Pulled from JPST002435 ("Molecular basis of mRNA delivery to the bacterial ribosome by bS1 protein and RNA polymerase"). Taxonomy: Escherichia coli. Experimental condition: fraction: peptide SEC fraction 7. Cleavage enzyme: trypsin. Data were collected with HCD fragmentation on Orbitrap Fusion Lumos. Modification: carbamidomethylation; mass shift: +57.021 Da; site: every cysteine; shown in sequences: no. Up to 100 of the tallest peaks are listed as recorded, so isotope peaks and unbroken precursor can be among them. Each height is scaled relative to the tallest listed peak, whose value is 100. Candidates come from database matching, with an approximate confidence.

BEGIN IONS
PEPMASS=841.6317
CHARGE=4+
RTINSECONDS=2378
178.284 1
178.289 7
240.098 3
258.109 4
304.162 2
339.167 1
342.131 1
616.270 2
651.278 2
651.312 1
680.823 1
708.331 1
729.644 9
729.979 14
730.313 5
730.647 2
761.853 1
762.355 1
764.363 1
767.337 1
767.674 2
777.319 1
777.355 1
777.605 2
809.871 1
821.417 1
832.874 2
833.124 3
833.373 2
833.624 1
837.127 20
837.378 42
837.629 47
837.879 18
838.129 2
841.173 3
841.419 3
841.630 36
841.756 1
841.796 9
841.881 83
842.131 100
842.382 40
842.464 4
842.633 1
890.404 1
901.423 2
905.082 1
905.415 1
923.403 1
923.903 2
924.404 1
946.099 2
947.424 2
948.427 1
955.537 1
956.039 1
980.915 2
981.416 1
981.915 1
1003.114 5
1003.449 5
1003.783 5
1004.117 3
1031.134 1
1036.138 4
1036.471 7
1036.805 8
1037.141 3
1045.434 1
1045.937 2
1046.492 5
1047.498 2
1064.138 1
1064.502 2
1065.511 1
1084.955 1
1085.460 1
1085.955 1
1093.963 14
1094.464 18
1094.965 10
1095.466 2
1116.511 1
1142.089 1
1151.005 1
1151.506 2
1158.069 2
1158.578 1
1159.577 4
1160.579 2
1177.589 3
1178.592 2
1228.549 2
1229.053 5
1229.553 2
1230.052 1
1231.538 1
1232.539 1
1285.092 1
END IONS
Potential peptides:
1. EQVGDEHIGVIPEDCYYKDQSHLSMEER, firm
Modifications: only the fixed ones | Share of listed intensity explained: 91% | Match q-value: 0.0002 | Protein: Uridine kinase (udk, P0A8F6) | Species: Escherichia coli | Observed mass: 3362.498 Da | Order not fixed by the main ion series: E1-Q2, G4-H7, G9-V10, C15-Y16, Y17-K18, Q20-S21, S24-E26, E27-R28
Assigned peaks: [(240.10, "b2-H2O"), (258.11, "b2"), (304.16, "y2"), (339.17, "b3-H2O"), (342.13, "int PED"), (616.27, "y10(2+)"), (651.28, "y5"), (729.64, "y17(3+)"), (729.98, "y17(3+) iso1"), (730.31, "y17(3+) iso2"), (730.65, "y17(3+) iso3"), (761.85, "y12(2+)"), (762.36, "y12(2+) iso1"), (764.36, "y6"), (767.34, "y18(3+)"), (767.67, "y18(3+) iso1"), (777.32, "b7-H2O"), (777.36, "y26(4+)"), (777.61, "y26(4+) iso1"), (837.13, "precursor-H2O(4+)"), (837.38, "precursor-NH3(4+)"), (837.63, "precursor-NH3(4+) iso1"), (837.88, "precursor-NH3(4+) iso2"), (838.13, "precursor-NH3(4+) iso3"), (841.63, "precursor(4+)"), (841.88, "precursor(4+) iso1"), (842.13, "precursor(4+) iso2"), (842.38, "precursor(4+) iso3"), (890.40, "b8-H2O"), (901.42, "y7"), (905.08, "b23(3+)"), (905.42, "b23(3+) iso1"), (923.40, "y14(2+)"), (923.90, "y14(2+) iso1"), (924.40, "y14(2+) iso2"), (947.42, "b9-H2O"), (948.43, "b9-H2O iso1"), (980.92, "y15(2+)"), (981.42, "y15(2+) iso1"), (981.92, "y15(2+) iso2"), (1003.11, "y25(3+)"), (1003.45, "y25(3+) iso1"), (1003.78, "y25(3+) iso2"), (1004.12, "y25(3+) iso3"), (1036.14, "y26(3+)"), (1036.47, "y26(3+) iso1"), (1036.81, "y26(3+) iso2"), (1037.14, "y26(3+) iso3"), (1045.43, "y16(2+)"), (1045.94, "y16(2+) iso1"), (1046.49, "b10-H2O"), (1047.50, "b10-H2O iso1"), (1064.50, "b10"), (1065.51, "b10 iso1"), (1084.96, "y17-H2O(2+)"), (1085.46, "y17-H2O(2+) iso1"), (1085.96, "y17-H2O(2+) iso2"), (1093.96, "y17(2+)"), (1094.46, "y17(2+) iso1"), (1094.97, "y17(2+) iso2"), (1095.47, "y17(2+) iso3"), (1116.51, "y9"), (1159.58, "b11-H2O"), (1160.58, "b11-H2O iso1"), (1177.59, "b11"), (1178.59, "b11 iso1"), (1228.55, "y20(2+)"), (1229.05, "y20(2+) iso1"), (1229.55, "y20(2+) iso2"), (1230.05, "y20(2+) iso3"), (1231.54, "y10"), (1232.54, "y10 iso1"), (1285.09, "y21(2+)")]